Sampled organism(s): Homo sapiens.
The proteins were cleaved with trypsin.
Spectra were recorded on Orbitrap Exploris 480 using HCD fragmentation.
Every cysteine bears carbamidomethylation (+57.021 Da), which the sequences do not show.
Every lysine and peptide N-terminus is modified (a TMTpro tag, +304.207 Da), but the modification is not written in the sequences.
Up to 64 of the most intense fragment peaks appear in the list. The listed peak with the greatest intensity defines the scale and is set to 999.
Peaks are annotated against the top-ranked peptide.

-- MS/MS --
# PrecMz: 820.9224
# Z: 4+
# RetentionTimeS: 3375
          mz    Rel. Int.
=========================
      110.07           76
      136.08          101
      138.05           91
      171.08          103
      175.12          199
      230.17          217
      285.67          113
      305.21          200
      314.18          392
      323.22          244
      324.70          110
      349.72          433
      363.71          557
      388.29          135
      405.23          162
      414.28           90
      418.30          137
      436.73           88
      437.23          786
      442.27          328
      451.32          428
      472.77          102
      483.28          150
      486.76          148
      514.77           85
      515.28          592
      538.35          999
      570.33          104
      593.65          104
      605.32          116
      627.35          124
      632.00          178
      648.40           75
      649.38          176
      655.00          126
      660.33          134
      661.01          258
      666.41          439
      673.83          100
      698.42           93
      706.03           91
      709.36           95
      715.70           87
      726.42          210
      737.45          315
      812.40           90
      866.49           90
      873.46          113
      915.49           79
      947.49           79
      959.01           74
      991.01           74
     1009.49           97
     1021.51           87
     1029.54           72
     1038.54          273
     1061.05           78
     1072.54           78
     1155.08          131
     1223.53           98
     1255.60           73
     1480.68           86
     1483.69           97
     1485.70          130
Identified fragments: y1 451.32, y2 538.35, y3 666.41, y4 737.45, y5 866.49, y7 1038.54, y14++ 1061.05, y16++ 1155.08, b1 442.27, b2 570.33, b2++ 285.67, b3 627.35, b3++ 314.18, b4 726.42, b4++ 363.71, b5 873.46, b5++ 437.23, b6++ 486.76, b7 1029.54, b7++ 515.28, b10++ 673.83, b11+++ 593.65, b12++ 947.49, b12+++ 632.00, b13++ 991.01, b13+++ 661.01, b14++ 1072.54, y3-H2O 648.40, y3-NH3 649.38, y3-H2O++ 324.70, y7-NH3 1021.51, y11-NH3 1485.70, y12-H2O++ 959.01, a1 414.28, a4 698.42, immonium H 110.07, immonium Y 136.08, intact tag 305.21
Best hit: HQGVM[+15.9949]VGMGQ[+0.9840]KDSYVGDEAQSK
Est. probability: 95%
Modified residues: oxidation on M5 and deamidation on Q10; Matched intensity: 71%; Backbone bonds with an ion: 19 of 21; Precursor neutral mass: 3279.660 Da; Order not fixed by the main ion series: G9-Q10, G16-D17